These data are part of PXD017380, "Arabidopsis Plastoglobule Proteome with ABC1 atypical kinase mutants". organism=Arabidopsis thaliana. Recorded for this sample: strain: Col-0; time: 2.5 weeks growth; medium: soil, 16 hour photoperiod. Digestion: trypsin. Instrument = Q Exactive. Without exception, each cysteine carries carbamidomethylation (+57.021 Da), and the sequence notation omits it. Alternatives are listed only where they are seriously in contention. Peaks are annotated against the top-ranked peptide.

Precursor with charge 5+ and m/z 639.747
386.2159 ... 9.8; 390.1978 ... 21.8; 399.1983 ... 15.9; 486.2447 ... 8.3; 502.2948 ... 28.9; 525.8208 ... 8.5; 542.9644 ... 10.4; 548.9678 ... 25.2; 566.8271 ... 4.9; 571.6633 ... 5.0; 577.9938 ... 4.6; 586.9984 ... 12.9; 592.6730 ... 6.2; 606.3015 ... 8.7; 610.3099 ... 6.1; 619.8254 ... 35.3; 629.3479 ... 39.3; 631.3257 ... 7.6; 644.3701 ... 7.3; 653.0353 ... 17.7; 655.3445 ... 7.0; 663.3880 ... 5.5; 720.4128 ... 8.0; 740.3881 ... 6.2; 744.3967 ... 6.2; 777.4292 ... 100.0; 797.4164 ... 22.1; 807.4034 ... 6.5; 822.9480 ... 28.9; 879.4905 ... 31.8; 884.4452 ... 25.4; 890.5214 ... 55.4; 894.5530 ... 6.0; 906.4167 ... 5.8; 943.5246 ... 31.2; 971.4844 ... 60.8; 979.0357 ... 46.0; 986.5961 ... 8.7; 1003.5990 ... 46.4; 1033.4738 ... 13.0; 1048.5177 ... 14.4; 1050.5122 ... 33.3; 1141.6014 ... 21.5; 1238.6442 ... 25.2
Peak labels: y9 971.4844; b18²⁺ 979.0357; b17³⁺ 629.3479; y12²⁺ 619.8254; b16²⁺ 879.4905; b17²⁺ 943.5246; b15²⁺ 822.9480; y8 884.4452; b15³⁺ 548.9678; y12 1238.6442; y7 797.4164; y11 1141.6014; b18³⁺ 653.0353; y3 399.1983; b9 986.5961; y9²⁺ 486.2447; b6 644.3701; y13²⁺ 655.3445; y6 740.3881; b12-H2O²⁺ 663.3880
Proposed peptide: RPVPGHITKPPYVDSLQAPGISSGLEVHDK [0.90]
Modifications: none
Chemical formula: C143H228N40O43
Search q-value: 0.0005
Order taken from the database: R1-H6, I7-K9, P10-S15, G20-I21, L25-V27, H28-K30